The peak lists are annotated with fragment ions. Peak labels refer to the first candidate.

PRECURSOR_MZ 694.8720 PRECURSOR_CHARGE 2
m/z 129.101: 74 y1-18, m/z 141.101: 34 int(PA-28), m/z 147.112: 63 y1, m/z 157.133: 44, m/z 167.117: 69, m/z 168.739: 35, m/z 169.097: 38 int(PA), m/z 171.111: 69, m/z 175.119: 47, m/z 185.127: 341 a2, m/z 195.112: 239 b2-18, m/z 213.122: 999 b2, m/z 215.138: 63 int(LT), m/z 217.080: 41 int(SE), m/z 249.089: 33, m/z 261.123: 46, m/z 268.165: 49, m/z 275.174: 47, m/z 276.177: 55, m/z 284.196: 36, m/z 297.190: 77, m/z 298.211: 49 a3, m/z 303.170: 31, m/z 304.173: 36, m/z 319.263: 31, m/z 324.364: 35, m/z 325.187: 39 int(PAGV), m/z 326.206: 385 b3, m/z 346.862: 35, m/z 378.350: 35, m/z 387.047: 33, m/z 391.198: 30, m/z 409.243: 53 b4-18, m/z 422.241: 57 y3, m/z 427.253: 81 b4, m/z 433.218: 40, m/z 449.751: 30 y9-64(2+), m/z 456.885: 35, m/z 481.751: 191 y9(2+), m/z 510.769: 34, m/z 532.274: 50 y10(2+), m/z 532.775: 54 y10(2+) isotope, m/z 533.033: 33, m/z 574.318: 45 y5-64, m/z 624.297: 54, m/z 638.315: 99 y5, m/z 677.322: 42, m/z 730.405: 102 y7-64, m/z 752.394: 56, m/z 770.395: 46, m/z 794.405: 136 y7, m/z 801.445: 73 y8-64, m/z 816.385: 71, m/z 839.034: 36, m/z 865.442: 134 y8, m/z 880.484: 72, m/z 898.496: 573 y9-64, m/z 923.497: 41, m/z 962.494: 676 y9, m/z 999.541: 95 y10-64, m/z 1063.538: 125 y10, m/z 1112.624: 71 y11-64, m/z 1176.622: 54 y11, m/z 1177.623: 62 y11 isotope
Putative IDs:
1. (+42.01)-VALTPAGVSEM(+15.99)KK (confidence 85%)
2. none of these (confidence 15%)
Modified residues: acetylation on the N-terminus and oxidation on M11 | Chemical formula: C60H105N15O20S | Mass error: -6.2 ppm | Bonds covered: 8 of 12 | Source protein: Alanine dehydrogenase (Fjoh_0022, A5FP13) | Neutral mass: 1387.729 Da

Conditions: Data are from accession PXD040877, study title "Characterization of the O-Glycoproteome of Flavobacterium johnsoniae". Source species: Flavobacterium johnsoniae UW101. The sample: strain: UW101; material: soluble fraction; extract: SDS-PAGE gel bands, trypsin digest. Digested with trypsin. The mass spectrometer used for acquisition was Orbitrap Fusion Lumos.